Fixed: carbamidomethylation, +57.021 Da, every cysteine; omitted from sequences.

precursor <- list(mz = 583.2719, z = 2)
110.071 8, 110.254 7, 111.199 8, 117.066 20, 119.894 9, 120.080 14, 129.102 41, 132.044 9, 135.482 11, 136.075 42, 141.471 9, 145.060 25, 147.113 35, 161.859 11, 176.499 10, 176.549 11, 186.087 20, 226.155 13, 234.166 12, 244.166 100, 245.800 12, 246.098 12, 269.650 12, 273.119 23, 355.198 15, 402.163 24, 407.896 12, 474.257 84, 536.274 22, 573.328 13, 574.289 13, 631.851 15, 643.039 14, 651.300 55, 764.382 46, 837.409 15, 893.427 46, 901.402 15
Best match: SGQEIDYEPK
Match confidence: very high, 99%
Not ruled out: n/a
Modified residues: none; Elemental formula: C50H76N12O20; Calculated monoisotopic mass: 1164.5299 Da; Precursor mass error: -0.5 ppm; Share of listed intensity explained: 61%; Bond coverage: 7 of 9; Taxon: Flavobacterium johnsoniae; Neutral mass: 1164.529 Da; Peptide ends: one end was not made by the enzyme
Fragment matches: 147.113 = y1, 244.166 = y2, 536.274 = y4, 651.300 = y5, 764.382 = y6, 893.427 = y7, 145.060 = b2, 273.119 = b3, 402.163 = b4, 129.102 = y1-18, 226.155 = y2-18, 355.198 = y3-18, 117.066 = a2, 186.087 = int(GQ), 136.075 = imm Y

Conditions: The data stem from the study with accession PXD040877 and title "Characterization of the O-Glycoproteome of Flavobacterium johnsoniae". Material from Flavobacterium johnsoniae UW101 was analysed. Cells fractionated into membrane, soluble and culture fluid; SDS-PAGE, 12 gel bands excised, in-gel trypsin digestion; label-free LC-MS/MS on Orbitrap Fusion Lumos. The sample: strain: UW101; extract: SDS-PAGE gel bands, trypsin digest. For digestion, trypsin was used. The experiment used Orbitrap Fusion Lumos as its mass spectrometer.